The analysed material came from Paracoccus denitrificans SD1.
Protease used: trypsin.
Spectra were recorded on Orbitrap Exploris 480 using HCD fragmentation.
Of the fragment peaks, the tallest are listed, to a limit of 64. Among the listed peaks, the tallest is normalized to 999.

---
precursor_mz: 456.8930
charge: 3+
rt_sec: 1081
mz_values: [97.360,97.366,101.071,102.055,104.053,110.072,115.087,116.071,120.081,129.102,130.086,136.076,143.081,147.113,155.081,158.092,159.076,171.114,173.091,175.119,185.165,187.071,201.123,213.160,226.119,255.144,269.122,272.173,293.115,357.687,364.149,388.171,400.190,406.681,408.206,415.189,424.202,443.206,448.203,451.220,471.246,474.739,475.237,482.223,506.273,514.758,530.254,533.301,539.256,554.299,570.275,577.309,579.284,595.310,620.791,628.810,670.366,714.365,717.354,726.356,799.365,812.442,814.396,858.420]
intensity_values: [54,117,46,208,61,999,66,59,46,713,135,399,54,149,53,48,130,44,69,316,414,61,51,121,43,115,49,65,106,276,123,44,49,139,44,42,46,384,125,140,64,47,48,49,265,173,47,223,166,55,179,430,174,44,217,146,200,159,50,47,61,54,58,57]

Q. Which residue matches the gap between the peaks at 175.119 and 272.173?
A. The gap amounts to 97.054; the matching residue is proline (P) at residue mass 97.053.

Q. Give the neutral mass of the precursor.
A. 1367.657 Da. Working: subtract the proton mass 1.00728 from the m/z, then multiply by 3.

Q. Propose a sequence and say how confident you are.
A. KYEAYHAAYPR (firm)

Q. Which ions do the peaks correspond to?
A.
110.07,immonium H
577.31,y5
136.08,immonium Y
443.21,internal-AYHA
175.12,y1
357.69,y6 2+
506.27,y4
620.79,y10 2+
102.06,immonium E
539.26,y9 2+
714.37,y6
451.22,precursor-NH3 3+
364.15,internal-YEA
255.14,y2-NH3
293.12,internal-YE
115.09,internal-AA-CO
272.17,y2
143.08,internal-AA
475.24,y8 2+ isotope
158.09,y1-NH3
474.74,y8 2+
530.25,y9-H2O 2+
388.17,b6-NH3 2+

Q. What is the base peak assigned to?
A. The annotation at m/z 110.072 is immonium H, which stands for the immonium ion of histidine.

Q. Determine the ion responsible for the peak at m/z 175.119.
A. m/z 175.119, ion y1, the last residue (R), charge 1+.

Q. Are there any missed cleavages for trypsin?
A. Yes; the enzyme missed 1, after K1.

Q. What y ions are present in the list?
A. y1, y2, y4, y5, y6, y8, y9 and y10.